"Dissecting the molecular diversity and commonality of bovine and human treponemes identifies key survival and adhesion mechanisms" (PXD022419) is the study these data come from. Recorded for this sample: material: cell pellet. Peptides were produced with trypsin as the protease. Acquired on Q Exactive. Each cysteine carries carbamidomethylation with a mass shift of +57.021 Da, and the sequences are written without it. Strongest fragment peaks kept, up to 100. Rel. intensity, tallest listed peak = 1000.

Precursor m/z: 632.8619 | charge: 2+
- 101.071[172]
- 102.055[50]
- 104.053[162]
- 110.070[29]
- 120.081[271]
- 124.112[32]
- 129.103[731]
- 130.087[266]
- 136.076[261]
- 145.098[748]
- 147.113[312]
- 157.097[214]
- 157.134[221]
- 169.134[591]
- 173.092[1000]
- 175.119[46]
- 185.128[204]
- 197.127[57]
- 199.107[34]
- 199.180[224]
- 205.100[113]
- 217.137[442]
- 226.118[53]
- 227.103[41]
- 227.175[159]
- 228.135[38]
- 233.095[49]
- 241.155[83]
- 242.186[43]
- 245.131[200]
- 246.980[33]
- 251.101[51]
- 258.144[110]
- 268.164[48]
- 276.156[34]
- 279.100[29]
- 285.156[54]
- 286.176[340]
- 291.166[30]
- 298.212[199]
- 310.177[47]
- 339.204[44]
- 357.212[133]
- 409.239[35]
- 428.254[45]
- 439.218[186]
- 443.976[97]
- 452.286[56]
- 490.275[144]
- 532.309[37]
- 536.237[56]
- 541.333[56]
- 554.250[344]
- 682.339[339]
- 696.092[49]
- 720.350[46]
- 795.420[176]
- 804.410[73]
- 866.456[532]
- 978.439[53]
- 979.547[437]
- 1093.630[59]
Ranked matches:
  TAILALKDYEK (secure)
Modified residues: none
Theoretical neutral mass: 1263.7075 Da
Precursor mass error: +1.4 ppm
Backbone bonds with an ion: 9 of 10
Protein: Putative sodium/glutamine symporter GlnT (glnT, A0A0B7GUF9)
Observed mass: 1263.709 Da
Order not shown by the fragments: T1-A2
Assigned peaks: immonium E = 102.055, y1-18 = 129.103, y1-17 = 130.087, immonium Y = 136.076, a2 = 145.098, y1 = 147.113, int(AI-28) = 157.134, b2 = 173.092, int(AI) = 185.128, int(IL-28) = 199.180, int(IL) = 227.175, int(LK) = 242.186, int(DY-28) = 251.101, y2-18 = 258.144, b3-18 = 268.164, y2 = 276.156, int(DY) = 279.100, b3 = 286.176, int(AIL) = 298.212, int(LKD) = 357.212, int(ALKD) = 428.254, y3 = 439.218, b5-18 = 452.286, y8^2 = 490.275, y4-18 = 536.237, y4 = 554.250, y5 = 682.339, y6 = 795.420, y7 = 866.456, y8 = 979.547